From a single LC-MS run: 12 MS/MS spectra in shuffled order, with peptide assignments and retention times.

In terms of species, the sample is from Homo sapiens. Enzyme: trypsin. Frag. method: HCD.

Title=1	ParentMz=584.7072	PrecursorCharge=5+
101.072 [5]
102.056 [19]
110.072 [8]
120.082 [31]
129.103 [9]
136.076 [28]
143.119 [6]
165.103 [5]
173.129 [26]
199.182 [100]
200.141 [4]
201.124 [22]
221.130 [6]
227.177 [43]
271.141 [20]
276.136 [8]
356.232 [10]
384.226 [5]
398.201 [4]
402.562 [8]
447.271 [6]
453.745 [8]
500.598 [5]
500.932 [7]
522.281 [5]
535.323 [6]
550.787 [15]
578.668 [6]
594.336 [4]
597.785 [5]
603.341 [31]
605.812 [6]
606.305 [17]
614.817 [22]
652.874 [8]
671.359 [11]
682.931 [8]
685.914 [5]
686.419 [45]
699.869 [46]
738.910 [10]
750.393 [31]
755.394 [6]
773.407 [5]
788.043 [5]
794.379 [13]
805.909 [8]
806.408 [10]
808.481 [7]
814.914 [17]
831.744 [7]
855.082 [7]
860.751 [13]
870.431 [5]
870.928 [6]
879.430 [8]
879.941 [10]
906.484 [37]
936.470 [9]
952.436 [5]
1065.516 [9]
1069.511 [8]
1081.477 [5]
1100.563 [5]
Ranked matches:
  LILSLDKDTYEETGLQGHPSQFSGRK: 99%
Fragment assignments:
immonium Q 101.072
immonium E 102.056
immonium H 110.072
immonium F 120.082
y1-H2O 129.103
immonium Y 136.076
internal LS-CO 173.129
a2 199.182
internal LS 201.124
b2 227.177
internal QF 276.136
y4 447.271
y8++ 453.745
y14+++ 500.598
y14+++ 13C 500.932
y9++ 522.281
y10++ 550.787
y5 594.336
y11-H2O++ 605.812
y11-NH3++ 606.305
y11++ 614.817
y12++ 671.359
y13++ 699.869
y14++ 750.393
y15-H2O++ 805.909
y15-NH3++ 806.408
y15++ 814.914
y22+++ 831.744
y23+++ 860.751
y16-H2O++ 870.431
y16-NH3++ 870.928
y16++ 879.430
y8 906.484
y10 1100.563
Elution time: 55.8 minutes

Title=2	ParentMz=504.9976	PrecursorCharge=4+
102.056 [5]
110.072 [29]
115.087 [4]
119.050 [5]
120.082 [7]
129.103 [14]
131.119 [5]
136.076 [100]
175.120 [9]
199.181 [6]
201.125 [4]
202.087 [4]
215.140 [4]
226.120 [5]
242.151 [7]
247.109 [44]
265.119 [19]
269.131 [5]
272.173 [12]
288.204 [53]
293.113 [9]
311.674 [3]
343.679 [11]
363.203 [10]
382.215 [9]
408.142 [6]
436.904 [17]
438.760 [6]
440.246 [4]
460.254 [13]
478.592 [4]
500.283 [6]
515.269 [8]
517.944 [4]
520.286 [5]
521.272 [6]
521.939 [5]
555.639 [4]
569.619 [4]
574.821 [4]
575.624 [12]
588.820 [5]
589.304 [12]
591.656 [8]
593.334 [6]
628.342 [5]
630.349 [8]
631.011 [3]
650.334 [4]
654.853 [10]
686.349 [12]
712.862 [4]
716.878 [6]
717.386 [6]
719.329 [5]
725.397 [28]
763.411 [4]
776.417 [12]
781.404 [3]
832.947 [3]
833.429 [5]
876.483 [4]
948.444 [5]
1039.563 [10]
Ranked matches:
  EYYEDIKKDFPEGDIR: 99%
Fragment assignments:
a1 102.056
immonium F 120.082
immonium Y 136.076
y1 175.120
a2 265.119
y2 288.204
b2 293.113
y6++ 343.679
internal YED 408.142
y4 460.254
y13+++ 521.272
y14+++ 575.624
y5 589.304
y6 686.349
y12++ 716.878
y12++ 13C 717.386
y13++ 781.404
y7 833.429
y8 948.444
Elution time: 53.6 minutes

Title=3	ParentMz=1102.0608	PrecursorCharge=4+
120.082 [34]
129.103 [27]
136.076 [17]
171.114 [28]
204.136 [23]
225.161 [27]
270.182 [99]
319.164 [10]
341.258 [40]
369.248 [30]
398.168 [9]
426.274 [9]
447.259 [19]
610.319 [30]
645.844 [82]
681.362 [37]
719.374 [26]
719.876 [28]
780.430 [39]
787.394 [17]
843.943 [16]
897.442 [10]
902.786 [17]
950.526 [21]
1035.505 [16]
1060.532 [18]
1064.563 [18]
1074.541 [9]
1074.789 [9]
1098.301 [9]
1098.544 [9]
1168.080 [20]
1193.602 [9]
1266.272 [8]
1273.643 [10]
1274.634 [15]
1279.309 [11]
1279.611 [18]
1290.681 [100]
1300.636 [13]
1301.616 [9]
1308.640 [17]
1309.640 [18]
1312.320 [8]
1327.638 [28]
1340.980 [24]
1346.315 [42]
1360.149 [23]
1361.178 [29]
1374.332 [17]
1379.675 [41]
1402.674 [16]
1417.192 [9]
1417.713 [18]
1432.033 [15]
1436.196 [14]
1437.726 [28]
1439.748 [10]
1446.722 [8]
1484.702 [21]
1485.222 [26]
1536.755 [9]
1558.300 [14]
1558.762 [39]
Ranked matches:
  IGVVGGSDFEKVQEQLGNDVVEKYDYVFPENGLVAYKDGK: 99%
Fragment assignments:
immonium F 120.082
y1-H2O 129.103
immonium Y 136.076
b2 171.114
y2 204.136
b3 270.182
y3 319.164
a4 341.258
b4 369.248
internal PENG 398.168
b5 426.274
y4 447.259
y5 610.319
y12++ 645.844
y6 681.362
y13++ 719.374
y13++ 13C 719.876
y7 780.430
b15++ 787.394
b16++ 843.943
b25+++ 902.786
y9 950.526
y10 1064.563
y11 1193.602
y12-NH3 1273.643
y22++ 1274.634
y33+++ 1279.309
y12 1290.681
y36+++ 1346.315
y24++ 1360.149
y13 1437.726
y27-NH3++ 1536.755
Elution time: 87.9 minutes

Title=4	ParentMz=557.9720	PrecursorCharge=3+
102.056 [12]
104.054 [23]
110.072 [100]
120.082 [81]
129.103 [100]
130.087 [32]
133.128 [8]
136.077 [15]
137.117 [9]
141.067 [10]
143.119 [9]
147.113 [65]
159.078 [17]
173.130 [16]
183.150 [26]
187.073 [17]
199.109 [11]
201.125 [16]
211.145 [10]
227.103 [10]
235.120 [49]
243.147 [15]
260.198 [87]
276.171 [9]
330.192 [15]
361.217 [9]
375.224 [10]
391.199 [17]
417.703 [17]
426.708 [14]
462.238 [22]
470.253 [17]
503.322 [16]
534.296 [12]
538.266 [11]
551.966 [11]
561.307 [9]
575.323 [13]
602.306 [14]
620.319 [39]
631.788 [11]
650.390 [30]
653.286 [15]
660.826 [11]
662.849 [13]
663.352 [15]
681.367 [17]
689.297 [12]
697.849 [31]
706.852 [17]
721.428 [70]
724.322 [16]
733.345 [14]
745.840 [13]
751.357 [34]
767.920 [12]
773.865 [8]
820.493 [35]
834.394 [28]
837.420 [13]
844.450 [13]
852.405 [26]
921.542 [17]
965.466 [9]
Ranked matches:
  HPLTGGGMTVAFKDIK: 99%
Fragment assignments:
immonium M 104.054
immonium H 110.072
immonium F 120.082
y1-H2O 129.103
y1-NH3 130.087
internal TG-H2O 141.067
y1 147.113
internal TG 159.078
internal TV-CO 173.130
internal PL-CO 183.150
internal TV 201.125
internal PL 211.145
b2 235.120
y2 260.198
internal FK 276.171
b3-H2O 330.192
y6++ 361.217
y3 375.224
internal FKD 391.199
b9-H2O++ 417.703
b9++ 426.708
internal AFKD 462.238
y4 503.322
prec-H2O+++ 551.966
b7-H2O 602.306
b7 620.319
y5 650.390
y13++ 662.849
y13++ 13C 663.352
b14-H2O++ 697.849
b14++ 706.852
y6 721.428
b8-H2O 733.345
b8 751.357
y15++ 767.920
y7 820.493
b9-H2O 834.394
b9 852.405
y8 921.542
Elution time: 47.8 minutes

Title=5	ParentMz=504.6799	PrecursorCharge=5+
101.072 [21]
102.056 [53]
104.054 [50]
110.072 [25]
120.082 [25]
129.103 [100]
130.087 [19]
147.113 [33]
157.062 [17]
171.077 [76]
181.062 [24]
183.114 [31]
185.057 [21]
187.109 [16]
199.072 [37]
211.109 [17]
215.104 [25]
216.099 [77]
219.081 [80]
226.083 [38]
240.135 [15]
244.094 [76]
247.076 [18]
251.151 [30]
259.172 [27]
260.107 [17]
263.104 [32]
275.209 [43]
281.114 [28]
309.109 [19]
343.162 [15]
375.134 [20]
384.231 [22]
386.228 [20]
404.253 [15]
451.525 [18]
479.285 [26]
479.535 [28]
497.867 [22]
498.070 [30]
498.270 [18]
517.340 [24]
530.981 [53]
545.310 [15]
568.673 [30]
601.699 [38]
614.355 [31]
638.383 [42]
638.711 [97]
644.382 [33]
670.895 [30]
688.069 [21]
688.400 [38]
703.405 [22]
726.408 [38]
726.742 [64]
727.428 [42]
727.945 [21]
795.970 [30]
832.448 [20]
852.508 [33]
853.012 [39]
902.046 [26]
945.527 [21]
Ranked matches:
  NEVDMQVLHLLGPKLEADLEKK: 99%
Fragment assignments:
immonium Q 101.072
immonium E 102.056
immonium M 104.054
immonium H 110.072
y1-H2O 129.103
y1-NH3 130.087
y1 147.113
internal VD-CO 187.109
internal VD 215.104
a2 216.099
internal DM-CO 219.081
b2-H2O 226.083
b2 244.094
internal DM 247.076
internal LH 251.151
y4++ 259.172
internal MQ 260.107
y2 275.209
b3 343.162
internal DMQ 375.134
y3 404.253
y4 517.340
y14+++ 530.981
y15+++ 568.673
y16+++ 601.699
y11++ 614.355
y17+++ 644.382
y12++ 670.895
y18+++ 688.069
y18+++ 13C 688.400
y6 703.405
y19+++ 726.408
y19+++ 13C 726.742
y13++ 727.428
y14++ 795.970
y7 832.448
y15++ 852.508
y15++ 13C 853.012
y16++ 902.046
y8 945.527
Elution time: 78.0 minutes

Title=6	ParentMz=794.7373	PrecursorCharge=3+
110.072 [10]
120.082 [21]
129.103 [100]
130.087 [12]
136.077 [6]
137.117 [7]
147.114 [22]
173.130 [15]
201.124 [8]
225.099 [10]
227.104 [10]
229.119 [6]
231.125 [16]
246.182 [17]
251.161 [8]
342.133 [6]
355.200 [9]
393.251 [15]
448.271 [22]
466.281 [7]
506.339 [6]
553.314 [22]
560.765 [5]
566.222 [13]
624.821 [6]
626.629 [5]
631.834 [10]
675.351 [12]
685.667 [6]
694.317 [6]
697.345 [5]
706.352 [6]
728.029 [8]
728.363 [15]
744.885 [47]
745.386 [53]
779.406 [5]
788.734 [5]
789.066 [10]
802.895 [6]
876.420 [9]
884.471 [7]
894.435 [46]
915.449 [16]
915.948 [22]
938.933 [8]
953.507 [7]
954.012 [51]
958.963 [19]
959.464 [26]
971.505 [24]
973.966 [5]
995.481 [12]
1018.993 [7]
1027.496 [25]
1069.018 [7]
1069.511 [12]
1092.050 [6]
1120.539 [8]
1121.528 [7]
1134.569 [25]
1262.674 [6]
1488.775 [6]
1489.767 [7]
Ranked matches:
  SLKHSPEDPEKYSC[+57.0215]FALFVK: 99%
Fragment assignments:
immonium H 110.072
immonium F 120.082
y1-H2O 129.103
y1-NH3 130.087
immonium Y 136.077
y1 147.114
a2 173.130
b2 201.124
internal HS 225.099
internal PE 227.104
y2 246.182
internal PED 342.133
internal PEK 355.200
y3 393.251
b4-H2O 448.271
b4 466.281
y4 506.339
b5 553.314
b10++ 560.765
b11++ 624.821
y10++ 631.834
b12-H2O++ 697.345
b12++ 706.352
y18+++ 728.029
y18+++ 13C 728.363
y12++ 744.885
y12++ 13C 745.386
b7 779.406
prec-H2O+++ 788.734
prec-NH3+++ 789.066
b8-H2O 876.420
y7 884.471
b8 894.435
y15++ 915.449
y15++ 13C 915.948
b16++ 938.933
y8-H2O 953.507
y16++ 958.963
y16++ 13C 959.464
y8 971.505
b17++ 995.481
y17-NH3++ 1018.993
y17++ 1027.496
b18++ 1069.018
b18++ 13C 1069.511
b10 1120.539
y9 1134.569
y10 1262.674
y12 1488.775
y12 13C 1489.767
Elution time: 56.7 minutes

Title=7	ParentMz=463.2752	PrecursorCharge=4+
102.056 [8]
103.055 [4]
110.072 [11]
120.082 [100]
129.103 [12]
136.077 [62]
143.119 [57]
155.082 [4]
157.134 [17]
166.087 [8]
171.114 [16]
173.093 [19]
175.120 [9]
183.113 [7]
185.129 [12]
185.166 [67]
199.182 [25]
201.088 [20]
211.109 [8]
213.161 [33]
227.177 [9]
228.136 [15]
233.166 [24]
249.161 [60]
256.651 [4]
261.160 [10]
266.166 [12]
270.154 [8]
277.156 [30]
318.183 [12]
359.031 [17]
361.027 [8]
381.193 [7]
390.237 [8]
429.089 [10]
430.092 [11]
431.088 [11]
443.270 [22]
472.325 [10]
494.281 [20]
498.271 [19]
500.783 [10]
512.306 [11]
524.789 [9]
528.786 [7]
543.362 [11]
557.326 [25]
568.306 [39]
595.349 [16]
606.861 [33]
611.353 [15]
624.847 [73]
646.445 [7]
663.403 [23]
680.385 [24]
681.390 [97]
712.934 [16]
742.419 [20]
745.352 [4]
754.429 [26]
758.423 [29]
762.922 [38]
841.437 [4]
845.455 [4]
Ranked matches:
  VLLYLLSPRDPAHTVR: 99%
Fragment assignments:
immonium H 110.072
immonium Y 136.077
y1 175.120
a2 185.166
b2 213.161
y4++ 256.651
y4-H2O 494.281
y9++ 524.789
y10++ 568.306
y11++ 624.847
y6 680.385
y12++ 681.390
y13++ 762.922
Elution time: 62.8 minutes

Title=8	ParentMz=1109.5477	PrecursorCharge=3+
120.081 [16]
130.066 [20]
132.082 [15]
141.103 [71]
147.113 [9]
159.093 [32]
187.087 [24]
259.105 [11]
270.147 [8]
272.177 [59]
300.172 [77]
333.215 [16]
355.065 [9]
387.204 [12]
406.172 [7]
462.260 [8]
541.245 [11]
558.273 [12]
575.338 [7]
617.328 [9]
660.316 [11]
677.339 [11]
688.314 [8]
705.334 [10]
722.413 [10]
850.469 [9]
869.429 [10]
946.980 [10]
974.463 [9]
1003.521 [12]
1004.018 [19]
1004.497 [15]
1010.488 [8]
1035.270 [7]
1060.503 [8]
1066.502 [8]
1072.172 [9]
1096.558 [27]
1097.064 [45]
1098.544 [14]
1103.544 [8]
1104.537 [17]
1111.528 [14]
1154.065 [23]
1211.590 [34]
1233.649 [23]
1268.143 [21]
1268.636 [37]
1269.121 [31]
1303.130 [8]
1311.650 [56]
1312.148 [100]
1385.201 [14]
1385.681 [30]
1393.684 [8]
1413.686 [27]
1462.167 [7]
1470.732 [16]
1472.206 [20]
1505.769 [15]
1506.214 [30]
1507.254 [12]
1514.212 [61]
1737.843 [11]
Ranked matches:
  LWSNGFSLDDGELRPYNEPTNAQFLESVK: 99%
Fragment assignments:
immonium F 120.081
y1 147.113
immonium W 159.093
internal SNG 259.105
a2 272.177
b2 300.172
y3 333.215
b3 387.204
internal SNGF 406.172
y4 462.260
b5-NH3 541.245
b5 558.273
y5 575.338
y11++ 617.328
a6 677.339
b6-NH3 688.314
b6 705.334
y6 722.413
y7 850.469
y16++ 946.980
b17-NH3++ 974.463
y17++ 1003.521
y17++ 13C 1004.018
y19++ 1096.558
y19++ 13C 1097.064
prec-H2O+++ 1103.544
y20++ 1154.065
y21++ 1211.590
y11 1233.649
y22++ 1268.143
y22++ 13C 1268.636
y23-NH3++ 1303.130
y23++ 1311.650
y23++ 13C 1312.148
y25++ 1413.686
y26++ 1470.732
y27++ 1514.212
Elution time: 83.8 minutes

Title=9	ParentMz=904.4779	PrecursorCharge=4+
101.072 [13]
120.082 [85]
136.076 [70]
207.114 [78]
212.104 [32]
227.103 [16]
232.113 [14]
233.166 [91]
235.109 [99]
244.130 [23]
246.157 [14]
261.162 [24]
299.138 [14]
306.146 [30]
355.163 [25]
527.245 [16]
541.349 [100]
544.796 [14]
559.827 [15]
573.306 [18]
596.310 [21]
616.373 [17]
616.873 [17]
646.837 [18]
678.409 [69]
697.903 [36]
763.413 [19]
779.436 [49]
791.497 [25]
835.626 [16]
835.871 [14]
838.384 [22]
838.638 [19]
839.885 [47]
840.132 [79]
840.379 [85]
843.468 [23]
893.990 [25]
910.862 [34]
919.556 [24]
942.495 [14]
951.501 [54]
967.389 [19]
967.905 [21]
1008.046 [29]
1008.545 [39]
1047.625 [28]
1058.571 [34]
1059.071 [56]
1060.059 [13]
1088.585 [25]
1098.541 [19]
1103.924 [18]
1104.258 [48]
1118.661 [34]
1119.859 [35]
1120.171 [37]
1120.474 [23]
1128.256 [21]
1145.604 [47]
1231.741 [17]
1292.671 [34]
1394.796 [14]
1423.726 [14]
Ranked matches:
  AYAPEQLQKQDNLTIDTQYYLAQQIHPVVAR: 99%
Fragment assignments:
immonium Q 101.072
immonium Y 136.076
a2 207.114
internal PE 227.103
b2 235.109
y2 246.157
b3 306.146
internal PEQ 355.163
y5 541.349
y10++ 559.827
internal PEQLQ 596.310
y11++ 616.373
y11++ 13C 616.873
y6 678.409
y12++ 697.903
y13++ 779.436
y7 791.497
y14++ 843.468
y15++ 893.990
y8 919.556
y16-H2O++ 942.495
y16++ 951.501
y17++ 1008.046
y17++ 13C 1008.545
y9 1047.625
y18++ 1058.571
y18++ 13C 1059.071
y28+++ 1103.924
y28+++ 13C 1104.258
y10 1118.661
y11 1231.741
y12 1394.796
Elution time: 74.3 minutes

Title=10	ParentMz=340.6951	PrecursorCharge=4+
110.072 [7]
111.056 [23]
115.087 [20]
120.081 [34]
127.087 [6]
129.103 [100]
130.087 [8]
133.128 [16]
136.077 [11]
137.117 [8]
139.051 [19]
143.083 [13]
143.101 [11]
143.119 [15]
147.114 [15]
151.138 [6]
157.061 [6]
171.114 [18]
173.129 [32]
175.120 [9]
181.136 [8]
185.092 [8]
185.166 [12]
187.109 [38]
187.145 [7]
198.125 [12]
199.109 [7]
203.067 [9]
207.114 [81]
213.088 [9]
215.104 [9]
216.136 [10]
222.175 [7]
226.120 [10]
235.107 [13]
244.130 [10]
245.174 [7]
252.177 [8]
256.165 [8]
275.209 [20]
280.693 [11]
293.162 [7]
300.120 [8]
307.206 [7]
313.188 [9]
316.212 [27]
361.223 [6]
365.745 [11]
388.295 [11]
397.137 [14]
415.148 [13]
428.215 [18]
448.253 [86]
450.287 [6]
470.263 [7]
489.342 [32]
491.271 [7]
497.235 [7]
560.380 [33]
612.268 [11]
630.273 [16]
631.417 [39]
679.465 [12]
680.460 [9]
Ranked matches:
  KSPDSDVAATLKK: 99%
Fragment assignments:
y1-H2O 129.103
y1-NH3 130.087
y1 147.114
b2-H2O 198.125
b2-NH3 199.109
b2 216.136
internal AAT-H2O 226.120
internal AAT 244.130
y4++ 245.174
y2 275.209
y5++ 280.693
internal SPD 300.120
y6-H2O++ 307.206
b3 313.188
y6++ 316.212
y7++ 365.745
y3 388.295
internal PDSD 415.148
b4 428.215
y4 489.342
b5-H2O 497.235
y5 560.380
b6-H2O 612.268
b6 630.273
y6 631.417
Elution time: 21.4 minutes

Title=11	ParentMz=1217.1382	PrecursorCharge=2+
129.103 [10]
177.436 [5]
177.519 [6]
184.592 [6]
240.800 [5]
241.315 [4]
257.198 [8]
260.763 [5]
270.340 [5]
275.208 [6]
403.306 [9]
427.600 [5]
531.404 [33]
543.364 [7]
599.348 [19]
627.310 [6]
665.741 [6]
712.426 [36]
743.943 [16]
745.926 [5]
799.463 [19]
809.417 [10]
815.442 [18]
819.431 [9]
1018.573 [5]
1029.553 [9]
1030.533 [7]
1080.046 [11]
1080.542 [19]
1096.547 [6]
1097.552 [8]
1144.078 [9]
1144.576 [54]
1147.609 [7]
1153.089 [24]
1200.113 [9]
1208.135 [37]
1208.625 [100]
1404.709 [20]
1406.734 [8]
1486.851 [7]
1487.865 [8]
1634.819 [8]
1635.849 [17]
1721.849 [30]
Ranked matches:
  KLEEVLSTEGAEENGNSDKKKK: 99%
Fragment assignments:
y1-H2O 129.103
y2-H2O 257.198
y2 275.208
y3 403.306
y4 531.404
b5 599.348
b6 712.426
b7 799.463
y9 1018.573
b9 1029.553
b20++ 1080.046
b20++ 13C 1080.542
y20++ 1096.547
b21++ 1144.078
y21-NH3++ 1144.576
y10 1147.609
y21++ 1153.089
prec-H2O++ 1208.135
prec-NH3++ 1208.625
y13 1404.709
y15 1634.819
y16 1721.849
Elution time: 22.1 minutes

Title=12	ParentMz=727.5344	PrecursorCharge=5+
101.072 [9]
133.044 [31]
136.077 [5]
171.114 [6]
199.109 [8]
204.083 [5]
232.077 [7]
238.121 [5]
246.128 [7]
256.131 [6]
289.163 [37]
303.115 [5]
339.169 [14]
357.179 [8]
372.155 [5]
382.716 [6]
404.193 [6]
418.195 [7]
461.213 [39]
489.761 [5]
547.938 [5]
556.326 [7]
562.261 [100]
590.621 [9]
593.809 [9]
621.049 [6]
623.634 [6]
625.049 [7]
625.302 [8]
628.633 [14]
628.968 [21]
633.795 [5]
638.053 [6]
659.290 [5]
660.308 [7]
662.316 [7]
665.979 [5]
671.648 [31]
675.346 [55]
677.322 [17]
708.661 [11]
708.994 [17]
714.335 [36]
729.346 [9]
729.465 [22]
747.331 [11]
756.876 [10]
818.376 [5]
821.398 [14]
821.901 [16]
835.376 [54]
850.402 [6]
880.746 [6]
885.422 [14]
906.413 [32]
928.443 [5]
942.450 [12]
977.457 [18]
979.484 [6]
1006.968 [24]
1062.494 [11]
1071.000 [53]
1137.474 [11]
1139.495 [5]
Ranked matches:
  RKAAEAHVDAHYYEQNEQPTGTC[+57.0215]AAC[+57.0215]ITGDNR: 99%
Fragment assignments:
immonium Q 101.072
immonium C(cam) 133.044
immonium Y 136.077
internal PT-CO 171.114
internal PT 199.109
internal C[+57.0215]A-CO 204.083
internal C[+57.0215]A 232.077
internal PTG-H2O 238.121
internal PTG 256.131
y2 289.163
internal C[+57.0215]AA 303.115
internal PTGT 357.179
internal EQN 372.155
b7++ 382.716
y3 404.193
y7++ 418.195
y4 461.213
b9++ 489.761
b14+++ 547.938
b5 556.326
y5 562.261
b15+++ 590.621
b11++ 593.809
b16+++ 628.633
b16+++ 13C 628.968
b17+++ 671.648
y6 675.346
b18+++ 714.335
y14++ 747.331
b13++ 756.876
b14++ 821.398
b14++ 13C 821.901
y7 835.376
b15++ 885.422
y8 906.413
b16++ 942.450
y9 977.457
b17++ 1006.968
b18-NH3++ 1062.494
b18++ 1071.000
y10 1137.474
Elution time: 34.8 minutes